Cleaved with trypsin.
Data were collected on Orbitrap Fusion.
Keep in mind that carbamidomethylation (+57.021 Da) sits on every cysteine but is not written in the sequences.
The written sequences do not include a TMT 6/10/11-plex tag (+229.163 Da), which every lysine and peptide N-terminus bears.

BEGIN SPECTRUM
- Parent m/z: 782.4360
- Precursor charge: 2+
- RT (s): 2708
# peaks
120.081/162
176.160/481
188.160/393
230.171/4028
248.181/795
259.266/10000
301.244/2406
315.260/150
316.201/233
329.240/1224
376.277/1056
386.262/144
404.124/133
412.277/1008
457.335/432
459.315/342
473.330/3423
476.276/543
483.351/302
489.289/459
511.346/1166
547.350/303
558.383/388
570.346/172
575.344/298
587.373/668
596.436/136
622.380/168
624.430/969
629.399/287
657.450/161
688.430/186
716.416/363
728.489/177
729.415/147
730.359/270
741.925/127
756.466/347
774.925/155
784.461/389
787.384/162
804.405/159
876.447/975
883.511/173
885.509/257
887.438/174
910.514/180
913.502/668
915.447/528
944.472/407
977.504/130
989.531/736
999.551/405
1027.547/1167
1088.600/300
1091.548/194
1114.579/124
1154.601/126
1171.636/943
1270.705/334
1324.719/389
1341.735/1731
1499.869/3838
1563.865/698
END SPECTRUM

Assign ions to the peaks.
376.277	y1 +K
473.330	y2 +P
587.373	y3 +N
716.416	y4 +E
876.447	y5 +C
989.531	y6 +I
1088.600	y7 +V
329.240	b1 +V
476.276	b2 +M[+15.9949]
575.344	b3 +V
688.430	b4 +I
977.504	b6 +CE
1091.548	b7 +N
570.346	y3-NH3
1171.636	y8-CH4SO
412.277	b2-CH4SO
511.346	b3-CH4SO
624.430	b4-CH4SO
784.461	b5-CH4SO
913.502	b6-CH4SO
1027.547	b7-CH4SO
301.244	a1
547.350	a3
1563.865	prec
404.124	int CEN
230.171	tag ion

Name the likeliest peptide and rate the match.
VM[+15.9949]VICENPK, very high, 99%

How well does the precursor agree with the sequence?
The theoretical value, m/z 782.4356, yields a relative error of +0.5 ppm.

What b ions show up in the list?
b1, b2, b3, b4, b6 and b7.

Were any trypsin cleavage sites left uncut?
No site was missed.

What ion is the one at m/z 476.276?
m/z 476.276, ion b2, the first 2 residues (VM), charge 1+.